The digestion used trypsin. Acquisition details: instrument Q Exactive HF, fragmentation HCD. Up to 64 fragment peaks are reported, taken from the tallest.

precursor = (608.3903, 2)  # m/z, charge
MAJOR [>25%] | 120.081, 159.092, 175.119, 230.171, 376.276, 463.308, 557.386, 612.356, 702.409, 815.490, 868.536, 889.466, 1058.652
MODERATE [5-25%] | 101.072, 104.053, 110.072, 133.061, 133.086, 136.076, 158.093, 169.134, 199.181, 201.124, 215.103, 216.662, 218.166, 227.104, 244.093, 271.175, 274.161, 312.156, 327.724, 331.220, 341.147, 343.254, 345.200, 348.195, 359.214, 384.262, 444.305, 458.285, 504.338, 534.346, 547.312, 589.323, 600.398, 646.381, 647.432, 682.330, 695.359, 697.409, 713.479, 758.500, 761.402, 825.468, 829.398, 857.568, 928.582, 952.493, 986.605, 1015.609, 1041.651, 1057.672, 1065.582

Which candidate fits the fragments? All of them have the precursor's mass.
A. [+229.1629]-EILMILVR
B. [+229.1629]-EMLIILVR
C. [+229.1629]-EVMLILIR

Final answer: C, [+229.1629]-EVMLILIR.

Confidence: 99%
Labelled peaks: y1 (175.119) | y6 (758.500) | y7 (857.568) | b1 (359.214) | b2 (458.285) | b3 (589.323) | b4 (702.409) | b5 (815.490) | b6 (928.582) | b7 (1041.651) | y1-17 (158.093) | y2-17 (271.175) | y3-17 (384.262) | a1 (331.220) | imm(M) (104.053) | whole tag (230.171)